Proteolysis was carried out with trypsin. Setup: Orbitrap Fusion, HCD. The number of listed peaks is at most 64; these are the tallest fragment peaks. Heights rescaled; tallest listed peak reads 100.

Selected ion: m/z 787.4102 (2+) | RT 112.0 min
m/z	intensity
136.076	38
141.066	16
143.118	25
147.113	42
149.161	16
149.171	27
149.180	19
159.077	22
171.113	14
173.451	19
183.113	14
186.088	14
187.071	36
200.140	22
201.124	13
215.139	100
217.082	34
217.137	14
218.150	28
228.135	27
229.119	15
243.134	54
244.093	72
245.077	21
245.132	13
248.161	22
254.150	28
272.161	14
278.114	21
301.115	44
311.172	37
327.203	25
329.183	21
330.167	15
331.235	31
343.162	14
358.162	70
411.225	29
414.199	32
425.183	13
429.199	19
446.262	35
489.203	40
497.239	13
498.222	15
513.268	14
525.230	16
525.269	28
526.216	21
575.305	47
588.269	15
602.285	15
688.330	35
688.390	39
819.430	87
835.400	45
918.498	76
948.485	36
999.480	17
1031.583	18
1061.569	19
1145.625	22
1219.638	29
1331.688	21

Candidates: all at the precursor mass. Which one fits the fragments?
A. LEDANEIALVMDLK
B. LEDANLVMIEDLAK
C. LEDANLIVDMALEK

B (LEDANLVMIEDLAK). Count of matched b and y ions: 7 for A, 14 for B and 8 for C.

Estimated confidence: high, 99%
Fragment assignments:
- 147.11: y1
- 186.09: internal-AN
- 200.14: y2-H2O
- 201.12: y2-NH3
- 215.14: a2
- 217.08: internal-ED-CO
- 217.14: internal-MI-CO
- 218.15: y2
- 228.14: internal-NL
- 229.12: internal-DL
- 243.13: b2
- 245.08: internal-ED
- 245.13: internal-MI
- 301.12: internal-DAN
- 327.20: internal-NLV
- 330.17: a3
- 331.24: y3
- 358.16: b3
- 429.20: b4
- 446.26: y4
- 489.20: internal-MIED
- 525.23: b5-H2O
- 526.22: b5-NH3
- 575.31: y5
- 688.39: y6
- 819.43: y7
- 918.50: y8
- 1031.58: y9
- 1145.63: y10
- 1331.69: y12
Apparently also in the isolation window: ADGLGTLLFYNYTK/2 at m/z 788.41, with b2 187.07, b3 244.09, y2 248.16, y3 411.23, b5 414.20, y4 525.27, y5 688.33, y6 835.40, y7 948.49, y8 1061.57, y10 1219.64